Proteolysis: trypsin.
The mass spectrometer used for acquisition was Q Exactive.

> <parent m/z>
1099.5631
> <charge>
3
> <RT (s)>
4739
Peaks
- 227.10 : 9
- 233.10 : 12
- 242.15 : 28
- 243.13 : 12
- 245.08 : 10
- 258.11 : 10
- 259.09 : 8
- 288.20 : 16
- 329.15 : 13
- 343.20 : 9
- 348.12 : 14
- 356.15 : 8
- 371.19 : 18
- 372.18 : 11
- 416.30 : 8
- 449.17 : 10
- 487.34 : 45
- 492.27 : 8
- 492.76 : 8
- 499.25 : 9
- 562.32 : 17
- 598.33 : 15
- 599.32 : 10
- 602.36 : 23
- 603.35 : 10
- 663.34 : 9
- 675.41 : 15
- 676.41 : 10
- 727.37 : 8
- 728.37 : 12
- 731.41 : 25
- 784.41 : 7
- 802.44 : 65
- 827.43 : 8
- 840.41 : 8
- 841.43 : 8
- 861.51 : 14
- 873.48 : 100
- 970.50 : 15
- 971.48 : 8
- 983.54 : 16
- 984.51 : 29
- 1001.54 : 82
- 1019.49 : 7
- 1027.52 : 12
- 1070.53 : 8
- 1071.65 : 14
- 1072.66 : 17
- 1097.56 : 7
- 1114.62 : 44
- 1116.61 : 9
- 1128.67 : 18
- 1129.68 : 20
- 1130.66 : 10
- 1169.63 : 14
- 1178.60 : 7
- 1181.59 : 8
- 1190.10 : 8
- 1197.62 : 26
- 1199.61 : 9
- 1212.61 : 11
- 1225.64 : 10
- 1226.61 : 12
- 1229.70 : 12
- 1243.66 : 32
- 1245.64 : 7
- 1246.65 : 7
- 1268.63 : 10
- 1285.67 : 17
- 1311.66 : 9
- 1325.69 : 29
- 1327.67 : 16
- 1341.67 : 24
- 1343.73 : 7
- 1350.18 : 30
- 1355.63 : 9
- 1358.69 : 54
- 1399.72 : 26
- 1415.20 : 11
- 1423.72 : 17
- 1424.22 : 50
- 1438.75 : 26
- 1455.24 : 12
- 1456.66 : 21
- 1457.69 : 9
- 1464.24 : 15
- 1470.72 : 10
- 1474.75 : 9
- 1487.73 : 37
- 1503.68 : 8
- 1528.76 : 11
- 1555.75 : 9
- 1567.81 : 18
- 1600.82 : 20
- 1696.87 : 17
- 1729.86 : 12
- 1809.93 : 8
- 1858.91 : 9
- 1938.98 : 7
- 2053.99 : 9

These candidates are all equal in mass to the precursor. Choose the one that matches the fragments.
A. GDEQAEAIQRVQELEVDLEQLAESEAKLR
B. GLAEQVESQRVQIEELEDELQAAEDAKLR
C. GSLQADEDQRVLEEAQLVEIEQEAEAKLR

Choose B, GLAEQVESQRVQIEELEDELQAAEDAKLR. Matched b and y ions per candidate: 4 for A, 36 for B and 3 for C.

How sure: very high
Peak annotations:
ion	m/z
b3	242.15
internal-IE	243.13
internal-ED	245.08
internal-EQ	258.11
internal-EE	259.09
y2	288.20
internal-AEQ	329.15
a4	343.20
b4	371.19
internal-IEE	372.18
y3	416.30
y4	487.34
y9-H2O²⁺	492.27
y9-NH3²⁺	492.76
b5	499.25
b6	598.33
b11²⁺	599.32
y5	602.36
b12²⁺	663.34
b7	727.37
y6	731.41
b14²⁺	784.41
y7	802.44
b15-NH3²⁺	840.41
y8	873.48
y9-H2O	983.54
y9-NH3	984.51
y9	1001.54
b18²⁺	1027.52
y10	1114.62
a11	1169.63
b11	1197.62
b21²⁺	1212.61
y11-H2O	1225.64
y11	1243.66
y22²⁺	1285.67
b12	1325.69
y12-NH3	1341.67
y23²⁺	1350.18
y12	1358.69
y24²⁺	1399.72
b13	1438.75
y25-NH3²⁺	1455.24
y13-NH3	1470.72
y13	1487.73
b14	1567.81
y14	1600.82
b15	1696.87
y15	1729.86
b16	1809.93
y16	1858.91
b17	1938.98
b18	2053.99
Probable second peptide in the scan: SEMTPEELSQREQEEFNTGPLSVLTQSVK, charge 3, m/z 1098.53; its peaks: b3 348.12, b4 449.17, y5 562.32, y10 1071.65, y11 1128.67, y12 1229.70